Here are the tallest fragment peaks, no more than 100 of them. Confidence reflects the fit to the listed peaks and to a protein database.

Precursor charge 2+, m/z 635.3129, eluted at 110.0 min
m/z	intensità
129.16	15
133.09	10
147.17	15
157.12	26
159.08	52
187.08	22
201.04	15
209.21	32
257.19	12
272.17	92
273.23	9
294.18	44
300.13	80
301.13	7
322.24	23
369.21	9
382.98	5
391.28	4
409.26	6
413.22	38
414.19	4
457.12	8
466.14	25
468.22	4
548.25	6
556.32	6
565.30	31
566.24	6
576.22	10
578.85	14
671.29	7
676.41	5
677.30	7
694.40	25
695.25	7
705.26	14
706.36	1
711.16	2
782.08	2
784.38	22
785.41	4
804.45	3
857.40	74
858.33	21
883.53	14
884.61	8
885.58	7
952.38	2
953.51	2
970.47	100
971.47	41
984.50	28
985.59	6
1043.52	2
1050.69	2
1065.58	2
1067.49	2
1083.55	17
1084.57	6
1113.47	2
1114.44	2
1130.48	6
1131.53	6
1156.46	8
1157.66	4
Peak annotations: 129.16: y1-H2O | 147.17: y1 | 272.17: a2 | 294.18: y2 | 300.13: b2 | 391.28: y3-H2O | 409.26: y3 | 413.22: b3 | 414.19: b3 M+1 | 466.14: y4 | 565.30: y5 | 566.24: y5 M+1 | 576.22: b4 | 676.41: y6-H2O | 694.40: y6 | 695.25: y6 M+1 | 705.26: b5 | 706.36: b5 M+1 | 804.45: b6 | 857.40: y7 | 858.33: y7 M+1 | 952.38: y8-H2O | 953.51: y8-NH3 | 970.47: y8 | 971.47: y8 M+1 | 1113.47: y9-NH3 | 1130.48: y9
Best match: (+26)-IC(cam)LYEVGDFK
Confidence: fairly confident
Mods: an acetaldehyde adduct on the N-terminus and carbamidomethylation on C2
Calculated monoisotopic mass: 1268.6111 Da
Mass error: +0.1 ppm
Intensity explained: 62%
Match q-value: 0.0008
Protein match: Crystallin, beta B1,-like 2 (crybb1l2, A7E2K5)
Observed mass: 1268.611 Da
Order not shown by the fragments: none

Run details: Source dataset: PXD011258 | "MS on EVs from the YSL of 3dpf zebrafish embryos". The sample was obtained from Danio rerio. Recorded for this sample: material: extracellular vesicles. Proteolytic enzyme: trypsin. How were the spectra acquired? On LTQ Orbitrap, using HCD. MS2 resolution: low (0.5 m/z tolerance).